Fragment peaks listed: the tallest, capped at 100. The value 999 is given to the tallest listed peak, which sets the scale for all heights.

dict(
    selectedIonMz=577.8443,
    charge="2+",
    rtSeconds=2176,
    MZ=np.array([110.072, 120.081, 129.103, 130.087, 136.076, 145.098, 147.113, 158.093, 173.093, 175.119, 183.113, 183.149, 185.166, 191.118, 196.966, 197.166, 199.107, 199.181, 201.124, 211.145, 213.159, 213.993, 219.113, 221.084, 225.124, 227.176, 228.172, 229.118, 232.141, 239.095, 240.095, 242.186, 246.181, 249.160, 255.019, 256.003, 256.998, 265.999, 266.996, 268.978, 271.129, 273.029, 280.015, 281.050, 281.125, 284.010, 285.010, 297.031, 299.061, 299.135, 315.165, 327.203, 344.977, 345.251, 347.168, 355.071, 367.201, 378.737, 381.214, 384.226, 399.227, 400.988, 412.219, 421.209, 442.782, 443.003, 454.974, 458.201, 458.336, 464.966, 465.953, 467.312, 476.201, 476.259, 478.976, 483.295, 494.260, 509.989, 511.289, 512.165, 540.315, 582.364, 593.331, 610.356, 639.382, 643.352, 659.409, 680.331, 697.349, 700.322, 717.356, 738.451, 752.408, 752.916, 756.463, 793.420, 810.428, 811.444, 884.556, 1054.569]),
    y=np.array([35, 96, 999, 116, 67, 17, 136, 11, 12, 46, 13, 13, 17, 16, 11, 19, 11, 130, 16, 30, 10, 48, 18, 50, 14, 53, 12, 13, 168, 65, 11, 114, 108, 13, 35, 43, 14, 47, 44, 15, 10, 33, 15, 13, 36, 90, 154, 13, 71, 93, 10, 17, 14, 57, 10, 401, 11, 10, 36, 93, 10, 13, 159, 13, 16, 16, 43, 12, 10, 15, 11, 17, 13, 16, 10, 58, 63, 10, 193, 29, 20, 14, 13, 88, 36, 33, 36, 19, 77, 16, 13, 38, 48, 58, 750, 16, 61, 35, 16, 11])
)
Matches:
  [+42.0106]-DLKPSNIVVK | 99%
Matched intensity: 52%
Peak identities:
147.113 y1
246.181 y2
345.251 y3
458.336 y4
659.409 y6
756.463 y7
378.737 y7++
884.556 y8
442.782 y8++
271.129 b2
399.227 b3
697.349 b6
810.428 b7
129.103 y1-H2O
130.087 y1-NH3
228.172 y2-H2O
738.451 y7-H2O
381.214 b3-H2O
680.331 b6-NH3
281.125 internal PSN-H2O
299.135 internal PSN
315.165 internal SNI
327.203 internal NIV
412.219 internal PSNI
511.289 internal PSNIV
610.356 internal PSNIVV

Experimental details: The material is from Homo sapiens. Protein cleavage by trypsin. Peptides were fragmented with HCD.